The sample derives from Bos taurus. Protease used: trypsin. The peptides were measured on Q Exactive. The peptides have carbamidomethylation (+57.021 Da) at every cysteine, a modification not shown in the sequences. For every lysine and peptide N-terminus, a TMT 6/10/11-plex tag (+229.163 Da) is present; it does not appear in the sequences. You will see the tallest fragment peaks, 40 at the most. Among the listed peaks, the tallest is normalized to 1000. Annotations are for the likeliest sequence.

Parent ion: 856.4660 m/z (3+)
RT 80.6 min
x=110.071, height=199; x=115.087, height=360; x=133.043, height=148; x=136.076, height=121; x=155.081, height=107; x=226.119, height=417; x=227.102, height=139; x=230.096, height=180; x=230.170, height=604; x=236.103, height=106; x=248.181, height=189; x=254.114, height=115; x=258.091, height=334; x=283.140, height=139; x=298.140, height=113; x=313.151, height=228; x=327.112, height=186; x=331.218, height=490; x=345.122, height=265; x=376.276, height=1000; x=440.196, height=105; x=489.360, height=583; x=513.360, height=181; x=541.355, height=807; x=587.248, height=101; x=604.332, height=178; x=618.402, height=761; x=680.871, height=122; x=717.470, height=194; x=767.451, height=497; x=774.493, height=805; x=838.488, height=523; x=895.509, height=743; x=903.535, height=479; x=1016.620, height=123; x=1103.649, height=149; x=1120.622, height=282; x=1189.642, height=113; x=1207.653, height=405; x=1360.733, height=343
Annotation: y1+ +K = 376.276; y2+ +I = 489.360; y3+ +E = 618.402; y4+ +V = 717.470; y5+ +G = 774.493; y6+ +E = 903.535; y7+ +L = 1016.620; y8+ +S = 1103.649; y10+ +PC = 1360.733; y10++ = 680.871; b1+ +T = 331.218; b3+ +PL = 541.355; b5+ +PE = 767.451; b6+ +A = 838.488; b7+ +G = 895.509; b9+ +PQ = 1120.622; b10+ +S = 1207.653; b10-H2O+ = 1189.642; a3+ = 513.360; internal GP = 155.081; internal PQ = 226.119; internal PE = 227.102; internal PC-CO = 230.096; internal PC = 258.091; internal GPQ = 283.140; internal PEA = 298.140; internal PQS = 313.151; internal SPC-H2O = 327.112; internal SPC = 345.122; internal PCSLE = 587.248; immonium C(cam) = 133.043; whole tag = 230.170
Proposed sequence: TPLPEAGPQSPCSLEGVEIK
Confidence: very high, 99%
Close rivals: none
PTMs: only the fixed ones; Share of listed intensity explained: 89%; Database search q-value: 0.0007; Cleavage: one end was not made by the enzyme; Stretches of unproven order: P2-L3, P4-E5, P8-Q9, P11-C12